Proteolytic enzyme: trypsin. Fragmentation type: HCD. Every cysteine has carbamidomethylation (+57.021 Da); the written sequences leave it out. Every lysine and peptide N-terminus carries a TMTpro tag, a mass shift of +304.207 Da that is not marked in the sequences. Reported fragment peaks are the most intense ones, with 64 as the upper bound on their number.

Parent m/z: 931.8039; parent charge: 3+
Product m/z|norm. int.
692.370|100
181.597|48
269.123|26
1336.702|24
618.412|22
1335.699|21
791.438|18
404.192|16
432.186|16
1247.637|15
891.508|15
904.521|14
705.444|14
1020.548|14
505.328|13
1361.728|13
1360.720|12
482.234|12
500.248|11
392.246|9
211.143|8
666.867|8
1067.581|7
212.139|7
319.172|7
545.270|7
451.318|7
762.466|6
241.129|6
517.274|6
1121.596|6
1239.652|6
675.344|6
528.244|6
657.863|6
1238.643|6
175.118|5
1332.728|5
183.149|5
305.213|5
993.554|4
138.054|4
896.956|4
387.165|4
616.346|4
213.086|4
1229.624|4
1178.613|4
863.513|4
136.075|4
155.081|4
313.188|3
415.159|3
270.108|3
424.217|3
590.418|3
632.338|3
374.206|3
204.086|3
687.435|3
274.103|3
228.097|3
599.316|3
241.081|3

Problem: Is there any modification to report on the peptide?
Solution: Yes, list phosphorylation on S10.

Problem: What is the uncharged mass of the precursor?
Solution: The neutral mass is 2792.390 Da, from (m/z − 1.00728) × 3.

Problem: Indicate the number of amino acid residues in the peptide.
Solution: Residue count: 23.

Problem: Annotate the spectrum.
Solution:
175.12 → y1
319.17 → y3
482.23 → y4
692.37 → y6
791.44 → y7
904.52 → y8
1067.58 → y9
1238.64 → y11
1335.70 → y12
392.25 → b1
505.33 → b2
618.41 → b3
705.44 → b4
762.47 → b5
891.51 → b6
1020.55 → b7
1121.60 → b8
1178.61 → b9
675.34 → y6-NH3
687.44 → b4-H2O
1247.64 → b10-H3PO4
1360.72 → b11-H3PO4
590.42 → a3
863.51 → a6
155.08 → int. PG
183.15 → int. LP-CO
211.14 → int. LP
269.12 → int. PGN
274.10 → int. SGE
374.21 → int. PIY
432.19 → int. PGNY
545.27 → int. PGNYL
136.08 → imm Y
305.21 → whole tag
1239.65 → y11 iso1
1336.70 → y12 iso1
1361.73 → b11-H3PO4 iso1

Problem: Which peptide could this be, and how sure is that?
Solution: SLLSGEETGS(+79.97)LPGNYLVPIYSGR - 99%

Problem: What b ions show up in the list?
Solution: b1, b2, b3, b4, b5, b6, b7, b8 and b9.

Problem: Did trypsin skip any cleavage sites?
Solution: There are none.

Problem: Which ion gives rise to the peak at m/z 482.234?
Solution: That's y4 at m/z 482.234, in other words the last 4 residues (YSGR), charge 1+.

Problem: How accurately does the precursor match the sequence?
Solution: m/z calculated: 931.8059. Resulting error: -2.1 ppm.